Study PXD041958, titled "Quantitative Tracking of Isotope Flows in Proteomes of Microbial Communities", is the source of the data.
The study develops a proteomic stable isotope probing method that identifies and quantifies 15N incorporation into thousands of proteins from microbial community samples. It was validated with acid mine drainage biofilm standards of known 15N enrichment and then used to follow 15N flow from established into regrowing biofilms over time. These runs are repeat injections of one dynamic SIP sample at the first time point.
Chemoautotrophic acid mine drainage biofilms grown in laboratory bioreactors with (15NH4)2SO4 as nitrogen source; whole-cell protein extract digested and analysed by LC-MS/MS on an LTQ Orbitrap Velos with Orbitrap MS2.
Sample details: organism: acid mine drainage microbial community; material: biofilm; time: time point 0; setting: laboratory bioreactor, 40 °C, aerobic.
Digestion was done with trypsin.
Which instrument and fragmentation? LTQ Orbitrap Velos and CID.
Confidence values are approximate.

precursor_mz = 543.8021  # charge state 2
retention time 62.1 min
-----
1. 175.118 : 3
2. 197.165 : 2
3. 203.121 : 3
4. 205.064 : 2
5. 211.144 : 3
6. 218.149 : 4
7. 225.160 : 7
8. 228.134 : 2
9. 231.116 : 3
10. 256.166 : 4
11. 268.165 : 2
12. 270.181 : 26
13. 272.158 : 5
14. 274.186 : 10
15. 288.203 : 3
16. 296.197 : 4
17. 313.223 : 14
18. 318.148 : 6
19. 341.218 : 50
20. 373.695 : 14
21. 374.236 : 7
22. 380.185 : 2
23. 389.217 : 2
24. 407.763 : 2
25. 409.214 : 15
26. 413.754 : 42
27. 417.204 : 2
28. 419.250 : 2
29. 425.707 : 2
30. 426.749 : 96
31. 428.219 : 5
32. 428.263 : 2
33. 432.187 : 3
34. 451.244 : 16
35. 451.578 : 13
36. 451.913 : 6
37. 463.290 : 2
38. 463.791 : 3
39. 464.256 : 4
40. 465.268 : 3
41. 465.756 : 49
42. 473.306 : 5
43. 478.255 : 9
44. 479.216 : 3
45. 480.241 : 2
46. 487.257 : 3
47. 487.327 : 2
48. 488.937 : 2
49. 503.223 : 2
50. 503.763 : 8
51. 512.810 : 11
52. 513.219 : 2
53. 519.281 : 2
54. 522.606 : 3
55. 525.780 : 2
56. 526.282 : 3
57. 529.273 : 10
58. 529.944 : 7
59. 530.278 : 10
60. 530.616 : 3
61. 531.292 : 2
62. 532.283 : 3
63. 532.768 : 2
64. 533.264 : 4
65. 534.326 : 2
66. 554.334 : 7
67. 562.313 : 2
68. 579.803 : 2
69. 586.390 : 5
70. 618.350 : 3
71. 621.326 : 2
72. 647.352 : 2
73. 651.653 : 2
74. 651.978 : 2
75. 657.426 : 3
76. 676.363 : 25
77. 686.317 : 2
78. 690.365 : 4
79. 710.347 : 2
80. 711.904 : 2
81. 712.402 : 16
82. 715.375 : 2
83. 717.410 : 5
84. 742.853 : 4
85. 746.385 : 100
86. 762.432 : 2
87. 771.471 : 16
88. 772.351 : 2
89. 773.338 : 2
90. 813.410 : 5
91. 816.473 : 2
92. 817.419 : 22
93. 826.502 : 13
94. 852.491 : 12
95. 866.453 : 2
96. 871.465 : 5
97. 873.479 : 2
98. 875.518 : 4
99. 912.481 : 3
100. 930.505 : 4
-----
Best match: GVLAPM[+15.9949]LDVR, 0.95
Formula: C47H83N13O14S; Calculated mass: 1085.5903 Da; Precursor mass error: -0.6 ppm; Intensity explained: 38%; Bonds covered: 6 of 9
Ion assignments: 175.12 [y1]; 270.18 [b3]; 274.19 [y2]; 313.22 [a4]; 341.22 [b4]; 373.70 [y6^2]; 389.22 [y3]; 409.21 [y7^2]; 465.76 [y8^2]; 746.39 [y6]; 813.41 [b8]; 817.42 [y7]; 912.48 [b9]; 930.51 [y8]